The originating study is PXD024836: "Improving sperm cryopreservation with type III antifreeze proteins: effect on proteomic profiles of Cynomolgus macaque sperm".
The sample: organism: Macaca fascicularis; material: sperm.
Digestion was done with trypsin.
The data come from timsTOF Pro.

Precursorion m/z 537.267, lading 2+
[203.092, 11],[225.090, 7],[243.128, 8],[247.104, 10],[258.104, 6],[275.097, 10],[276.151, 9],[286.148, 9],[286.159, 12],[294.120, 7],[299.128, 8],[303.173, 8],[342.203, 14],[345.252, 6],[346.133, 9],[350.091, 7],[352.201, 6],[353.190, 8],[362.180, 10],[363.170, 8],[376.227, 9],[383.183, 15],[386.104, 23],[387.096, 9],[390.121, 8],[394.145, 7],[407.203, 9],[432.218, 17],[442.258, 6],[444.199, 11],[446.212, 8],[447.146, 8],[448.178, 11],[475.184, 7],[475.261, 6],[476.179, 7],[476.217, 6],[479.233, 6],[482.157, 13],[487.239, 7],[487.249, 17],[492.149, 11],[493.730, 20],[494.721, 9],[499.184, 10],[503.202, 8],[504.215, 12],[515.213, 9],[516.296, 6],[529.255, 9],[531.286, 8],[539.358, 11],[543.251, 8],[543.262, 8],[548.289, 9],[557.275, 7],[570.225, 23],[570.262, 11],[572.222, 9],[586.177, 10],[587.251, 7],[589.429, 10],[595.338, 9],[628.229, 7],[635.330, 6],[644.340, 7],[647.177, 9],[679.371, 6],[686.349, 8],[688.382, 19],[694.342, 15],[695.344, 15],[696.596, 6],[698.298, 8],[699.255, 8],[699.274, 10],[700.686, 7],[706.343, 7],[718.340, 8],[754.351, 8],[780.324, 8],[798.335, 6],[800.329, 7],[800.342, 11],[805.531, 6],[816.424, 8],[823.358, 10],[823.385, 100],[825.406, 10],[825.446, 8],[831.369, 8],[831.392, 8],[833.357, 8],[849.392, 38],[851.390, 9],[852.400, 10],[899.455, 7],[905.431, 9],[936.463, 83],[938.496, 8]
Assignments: 303.173 [y2], 432.218 [y3], 531.286 [y4], 694.342 [y5], 823.385 [y6], 936.463 [y7], 543.251 [b4], 286.148 [y2-17], 362.180 [b3-18], 352.201 [a3]
Match: HLEYVEQR - secure, 99%
PTMs: none
Elemental formula: C47H72N14O15
Bond coverage: 6 of 7